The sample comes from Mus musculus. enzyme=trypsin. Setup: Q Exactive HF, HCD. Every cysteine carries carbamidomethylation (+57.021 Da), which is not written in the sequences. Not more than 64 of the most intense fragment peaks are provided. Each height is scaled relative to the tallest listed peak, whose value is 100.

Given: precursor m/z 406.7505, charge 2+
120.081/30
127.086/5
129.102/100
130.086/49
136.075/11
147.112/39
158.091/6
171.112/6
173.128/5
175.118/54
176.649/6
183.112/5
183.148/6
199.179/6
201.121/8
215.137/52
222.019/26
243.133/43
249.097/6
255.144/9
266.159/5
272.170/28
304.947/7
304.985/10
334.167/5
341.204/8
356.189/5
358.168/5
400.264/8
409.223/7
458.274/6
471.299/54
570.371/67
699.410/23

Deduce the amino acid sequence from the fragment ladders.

From precursor m/z 406.7505 and charge 2+, the neutral mass comes to 811.486 Da.

y series, C-terminal end first, starting from the mass of water plus a proton (19.018):
y1 175.118: +156.100 = R
y2 272.170: +97.052 = P
y3 400.264: +128.094 = K
y4 471.299: +71.035 = A
y5 570.371: +99.072 = V
y6 699.410: +129.039 = E
Spacing between the final y ion and MH+: 113.08 = L/I

The peptide assignment is LEVAKPR, for which the calculated mass is 811.492 Da. The ladders do not distinguish L from I.

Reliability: confident
Matched peaks: 158.091 y1-NH3 | 171.112 internal-VA | 175.118 y1 | 215.137 a2 | 243.133 b2 | 255.144 y2-NH3 | 272.170 y2 | 341.204 y6-H2O++ | 400.264 y3 | 471.299 y4 | 570.371 y5 | 699.410 y6